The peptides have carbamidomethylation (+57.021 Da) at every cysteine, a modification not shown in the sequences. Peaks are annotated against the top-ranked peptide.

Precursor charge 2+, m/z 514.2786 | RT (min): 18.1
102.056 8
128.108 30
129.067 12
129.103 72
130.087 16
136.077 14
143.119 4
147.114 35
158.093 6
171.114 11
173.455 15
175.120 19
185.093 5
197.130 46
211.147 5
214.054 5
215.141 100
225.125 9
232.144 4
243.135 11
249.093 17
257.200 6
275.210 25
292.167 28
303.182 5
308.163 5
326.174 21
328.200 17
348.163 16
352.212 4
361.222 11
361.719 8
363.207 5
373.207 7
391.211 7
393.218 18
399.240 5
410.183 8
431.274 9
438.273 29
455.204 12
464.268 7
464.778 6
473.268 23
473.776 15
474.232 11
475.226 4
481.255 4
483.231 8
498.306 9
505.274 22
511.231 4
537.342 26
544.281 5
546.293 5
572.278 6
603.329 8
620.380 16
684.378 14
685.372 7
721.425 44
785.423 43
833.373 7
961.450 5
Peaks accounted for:
mz,ion
102.056,a1
129.103,y1-H2O
130.087,y1-NH3
136.077,Y immonium
147.114,y1
215.141,a2
225.125,b2-H2O
243.135,b2
249.093,int. TM(+15.99)
257.200,y2-H2O
275.210,y2
292.167,int. YK
326.174,b3-H2O
348.163,int. TM(+15.99)V
393.218,y6^2+
438.273,y3
505.274,p-H2O^2+
537.342,y4
572.278,b5-H2O
620.380,y5-CH4SO
684.378,y5
721.425,y6-CH4SO
785.423,y6
Suggested sequence: EITM(+15.99)VYKK (99%)
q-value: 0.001
Protein: Glucose-1-phosphate adenylyltransferase, GlgD subunit (glgD, D5RDM0)
Precursor neutral mass: 1026.543 Da
Order not fixed by the main ion series: E1-I2

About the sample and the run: Sample source (organism): Fusobacterium nucleatum subsp. nucleatum ATCC 23726. Conditions of this sample: strain: ATCC 23726. Protease used: trypsin. Fragmentation: HCD; instrument: Orbitrap Fusion.